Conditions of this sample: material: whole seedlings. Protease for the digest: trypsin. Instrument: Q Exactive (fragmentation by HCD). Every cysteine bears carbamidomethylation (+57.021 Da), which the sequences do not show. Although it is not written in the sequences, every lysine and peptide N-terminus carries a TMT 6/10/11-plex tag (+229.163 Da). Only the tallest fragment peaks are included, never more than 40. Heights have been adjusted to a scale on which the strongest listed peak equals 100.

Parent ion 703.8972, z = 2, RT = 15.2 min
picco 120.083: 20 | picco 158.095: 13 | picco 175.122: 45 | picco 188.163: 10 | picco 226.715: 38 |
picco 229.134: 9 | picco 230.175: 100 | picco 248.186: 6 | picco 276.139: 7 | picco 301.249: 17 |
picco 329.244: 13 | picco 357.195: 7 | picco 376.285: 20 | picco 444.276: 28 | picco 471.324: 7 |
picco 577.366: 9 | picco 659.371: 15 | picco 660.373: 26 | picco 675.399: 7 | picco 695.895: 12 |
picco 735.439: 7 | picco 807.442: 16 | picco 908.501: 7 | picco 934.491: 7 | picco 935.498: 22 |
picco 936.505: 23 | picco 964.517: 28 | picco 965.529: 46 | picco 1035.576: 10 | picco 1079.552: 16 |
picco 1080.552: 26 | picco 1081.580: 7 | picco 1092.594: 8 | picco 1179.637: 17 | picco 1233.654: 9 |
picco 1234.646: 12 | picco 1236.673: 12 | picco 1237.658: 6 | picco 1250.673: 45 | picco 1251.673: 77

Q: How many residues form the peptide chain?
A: The peptide is 11 residues long.

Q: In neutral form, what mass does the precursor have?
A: 1405.780 Da, i.e. (m/z − 1.00728) × 2.

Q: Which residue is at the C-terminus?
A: R = arginine.

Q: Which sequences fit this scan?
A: VDSQFQVGAAR, confident

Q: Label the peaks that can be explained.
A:
| m/z | ion |
|---|---|
| 120.083 | imm(F) |
| 158.095 | y1-NH3 |
| 175.122 | y1 |
| 229.134 | y2-NH3 |
| 230.175 | intact tag |
| 301.249 | a1 |
| 329.244 | b1 |
| 357.195 | y4-NH3 |
| 444.276 | b2 |
| 659.371 | b4 |
| 934.491 | b6 |

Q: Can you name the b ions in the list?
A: b1, b2, b4 and b6.

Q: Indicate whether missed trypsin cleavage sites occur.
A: There are none.